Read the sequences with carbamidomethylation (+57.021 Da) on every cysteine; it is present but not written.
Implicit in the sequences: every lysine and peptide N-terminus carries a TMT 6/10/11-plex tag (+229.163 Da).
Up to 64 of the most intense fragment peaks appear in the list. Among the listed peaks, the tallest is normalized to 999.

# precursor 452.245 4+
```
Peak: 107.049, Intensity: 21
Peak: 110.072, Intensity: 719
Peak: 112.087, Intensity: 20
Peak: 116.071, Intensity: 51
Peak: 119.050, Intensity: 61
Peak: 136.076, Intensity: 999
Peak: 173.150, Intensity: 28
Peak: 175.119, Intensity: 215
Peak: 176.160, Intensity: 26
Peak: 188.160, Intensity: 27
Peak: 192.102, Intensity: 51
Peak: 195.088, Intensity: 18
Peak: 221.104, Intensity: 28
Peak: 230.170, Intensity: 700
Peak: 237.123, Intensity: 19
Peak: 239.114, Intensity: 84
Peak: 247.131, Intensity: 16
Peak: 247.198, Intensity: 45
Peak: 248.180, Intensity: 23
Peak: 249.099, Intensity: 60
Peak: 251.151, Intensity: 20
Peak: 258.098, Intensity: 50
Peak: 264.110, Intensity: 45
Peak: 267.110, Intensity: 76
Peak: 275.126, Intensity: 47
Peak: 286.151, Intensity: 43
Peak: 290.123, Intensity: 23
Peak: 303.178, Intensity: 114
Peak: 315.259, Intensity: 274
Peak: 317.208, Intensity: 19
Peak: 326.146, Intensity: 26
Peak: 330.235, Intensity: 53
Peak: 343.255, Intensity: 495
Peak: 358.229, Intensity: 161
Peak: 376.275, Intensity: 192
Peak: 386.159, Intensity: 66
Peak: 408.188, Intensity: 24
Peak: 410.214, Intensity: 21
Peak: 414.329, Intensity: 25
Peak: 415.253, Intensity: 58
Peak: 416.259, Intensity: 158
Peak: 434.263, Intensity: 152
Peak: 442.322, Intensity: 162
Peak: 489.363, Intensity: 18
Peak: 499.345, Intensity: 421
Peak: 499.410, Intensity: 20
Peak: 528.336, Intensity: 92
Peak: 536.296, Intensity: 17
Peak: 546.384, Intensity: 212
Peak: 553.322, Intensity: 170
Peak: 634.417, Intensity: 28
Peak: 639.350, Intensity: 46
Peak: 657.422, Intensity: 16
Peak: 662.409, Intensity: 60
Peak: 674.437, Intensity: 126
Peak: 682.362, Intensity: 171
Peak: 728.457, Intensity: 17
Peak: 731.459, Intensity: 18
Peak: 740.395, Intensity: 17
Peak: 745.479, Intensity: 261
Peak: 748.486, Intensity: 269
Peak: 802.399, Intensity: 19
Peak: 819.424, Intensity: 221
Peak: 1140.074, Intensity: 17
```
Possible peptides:
  IVGYSTHHEHLQR (firm)
PTMs: only the fixed ones | Matched intensity: 70% | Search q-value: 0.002 | Protein's organism: Homo sapiens | Precursor neutral mass: 1804.951 Da | Stretches of unproven order: S5-H7
Labelled peaks:
```
Peak: 107.049, Intensity: 21 ?
Peak: 110.072, Intensity: 719 H immonium
Peak: 112.087, Intensity: 20 R-NH3 immonium
Peak: 116.071, Intensity: 51 ?
Peak: 119.050, Intensity: 61 ?
Peak: 136.076, Intensity: 999 Y immonium
Peak: 173.150, Intensity: 28 ?
Peak: 175.119, Intensity: 215 y1
Peak: 176.160, Intensity: 26 ?
Peak: 188.160, Intensity: 27 ?
Peak: 192.102, Intensity: 51 ?
Peak: 195.088, Intensity: 18 ?
Peak: 221.104, Intensity: 28 int(TH-H2O)
Peak: 230.170, Intensity: 700 tag ion
Peak: 237.123, Intensity: 19 ?
Peak: 239.114, Intensity: 84 int(TH)
Peak: 247.131, Intensity: 16 int(HH-CO)
Peak: 247.198, Intensity: 45 ?
Peak: 248.180, Intensity: 23 ?
Peak: 249.099, Intensity: 60 int(HE-H2O)
Peak: 251.151, Intensity: 20 int(HL)
Peak: 258.098, Intensity: 50 ?
Peak: 264.110, Intensity: 45 ?
Peak: 267.110, Intensity: 76 int(HE)
Peak: 275.126, Intensity: 47 int(HH)
Peak: 286.151, Intensity: 43 y2-NH3
Peak: 290.123, Intensity: 23 ?
Peak: 303.178, Intensity: 114 y2
Peak: 315.259, Intensity: 274 a1
Peak: 317.208, Intensity: 19 ?
Peak: 326.146, Intensity: 26 int(STH)
Peak: 330.235, Intensity: 53 ?
Peak: 343.255, Intensity: 495 b1
Peak: 358.229, Intensity: 161 ?
Peak: 376.275, Intensity: 192 ?
Peak: 386.159, Intensity: 66 ?
Peak: 408.188, Intensity: 24 ?
Peak: 410.214, Intensity: 21 y6++
Peak: 414.329, Intensity: 25 a2
Peak: 415.253, Intensity: 58 ?
Peak: 416.259, Intensity: 158 y3
Peak: 434.263, Intensity: 152 ?
Peak: 442.322, Intensity: 162 b2
Peak: 489.363, Intensity: 18 ?
Peak: 499.345, Intensity: 421 b3
Peak: 499.410, Intensity: 20 ?
Peak: 528.336, Intensity: 92 ?
Peak: 536.296, Intensity: 17 y4-NH3
Peak: 546.384, Intensity: 212 ?
Peak: 553.322, Intensity: 170 y4
Peak: 634.417, Intensity: 28 a4
Peak: 639.350, Intensity: 46 ?
Peak: 657.422, Intensity: 16 ?
Peak: 662.409, Intensity: 60 b4
Peak: 674.437, Intensity: 126 ?
Peak: 682.362, Intensity: 171 y5
Peak: 728.457, Intensity: 17 ?
Peak: 731.459, Intensity: 18 ?
Peak: 740.395, Intensity: 17 ?
Peak: 745.479, Intensity: 261 ?
Peak: 748.486, Intensity: 269 ?
Peak: 802.399, Intensity: 19 y6-NH3
Peak: 819.424, Intensity: 221 y6
Peak: 1140.074, Intensity: 17 ?
```

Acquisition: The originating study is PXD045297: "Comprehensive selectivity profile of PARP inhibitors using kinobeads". The material is from Homo sapiens. Conditions of this sample: material: lysate mix of HEK293, K-562, HepG2 cells and placenta; method: kinobeads pull-down, TMT labelled. Proteins were digested with trypsin.